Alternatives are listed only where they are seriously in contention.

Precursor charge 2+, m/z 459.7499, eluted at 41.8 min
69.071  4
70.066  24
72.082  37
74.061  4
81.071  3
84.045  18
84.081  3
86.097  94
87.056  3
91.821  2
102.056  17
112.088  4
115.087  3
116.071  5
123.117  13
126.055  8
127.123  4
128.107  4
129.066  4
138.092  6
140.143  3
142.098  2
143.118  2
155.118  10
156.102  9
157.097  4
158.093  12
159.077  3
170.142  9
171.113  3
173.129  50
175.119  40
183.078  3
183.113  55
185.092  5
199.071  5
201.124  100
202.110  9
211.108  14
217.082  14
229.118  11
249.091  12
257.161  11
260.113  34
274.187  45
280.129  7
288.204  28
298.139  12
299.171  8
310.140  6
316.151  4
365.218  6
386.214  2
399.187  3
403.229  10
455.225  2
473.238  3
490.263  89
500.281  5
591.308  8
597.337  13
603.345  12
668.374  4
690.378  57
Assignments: 175.119 -> y(1) | 274.187 -> y(2) | 403.229 -> y(3) | 490.263 -> y(4) | 603.345 -> y(5) | 690.378 -> y(6) | 229.118 -> b(2) | 316.151 -> b(3) | 158.093 -> y(1)-NH3 | 257.161 -> y(2)-NH3 | 473.238 -> y(4)-NH3 | 211.108 -> b(2)-H2O | 298.139 -> b(3)-H2O | 102.056 -> a(1) | 201.124 -> a(2) | 199.071 -> internal SE-H2O | 217.082 -> internal SE | 72.082 -> Imm-V | 84.045 -> Imm-E-H2O | 86.097 -> Imm-L/I | 112.088 -> Imm-R-NH3
Top hit: EVSISEVR (confidence 99%)
Molecular formula: C38H67N11O15
Calculated mass: 917.4818 Da
Cleavages seen: 6 of 7
Protein: Homoserine dehydrogenase (MSMEG_4957, A0R221)
Protein positions: 377-384
Protein's organism: Mycolicibacterium smegmatis
Precursor neutral mass: 917.485 Da

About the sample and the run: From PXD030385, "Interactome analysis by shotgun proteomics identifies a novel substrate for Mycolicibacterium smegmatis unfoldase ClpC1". The material is from Mycolicibacterium smegmatis MC2 155. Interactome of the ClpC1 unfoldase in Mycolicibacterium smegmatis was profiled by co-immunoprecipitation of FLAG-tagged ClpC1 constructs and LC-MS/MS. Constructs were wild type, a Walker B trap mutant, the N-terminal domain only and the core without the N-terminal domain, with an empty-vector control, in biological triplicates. The sample: strain: MC2155; treatment: anti-FLAG co-immunoprecipitation. Peptides were generated by digestion with trypsin. Recorded on Q Exactive.